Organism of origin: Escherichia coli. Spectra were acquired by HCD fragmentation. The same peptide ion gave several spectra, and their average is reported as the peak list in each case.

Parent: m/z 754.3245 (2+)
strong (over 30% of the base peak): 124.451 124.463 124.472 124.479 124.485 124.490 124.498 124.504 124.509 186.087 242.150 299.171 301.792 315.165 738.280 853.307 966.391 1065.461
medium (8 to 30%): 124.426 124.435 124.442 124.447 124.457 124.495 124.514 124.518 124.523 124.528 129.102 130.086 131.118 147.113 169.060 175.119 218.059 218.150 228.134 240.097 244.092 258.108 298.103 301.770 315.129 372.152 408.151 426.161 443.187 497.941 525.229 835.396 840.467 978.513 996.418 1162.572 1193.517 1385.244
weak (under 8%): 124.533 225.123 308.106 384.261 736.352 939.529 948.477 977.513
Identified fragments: 175.119 -> y(1)+ +R, 738.280 -> y(5)+, 853.307 -> y(6)+ +D, 966.391 -> y(7)+ +I, 1065.461 -> y(8)+ +V, 1193.517 -> y(9)+ +Q, 186.087 -> b(2)+ +AN, 315.129 -> b(3)+ +E, 443.187 -> b(4)+ +Q, 169.060 -> b(2)-NH3+, 298.103 -> b(3)-NH3+, 426.161 -> b(4)-NH3+, 525.229 -> b(5)-NH3+, 372.152 -> int NEQ
Sequence: ANEQVIDGC[Carbamidomethyl]C[Carbamidomethyl]WR
Confidence: near certain, 99%
Lower-ranked matches: none found
Formula: C61H94N20O21S2; Intensity explained: 32%; Bonds covered: 7 of 11; Source protein: Leucine--tRNA ligase (leuS, P07813); Species: Escherichia coli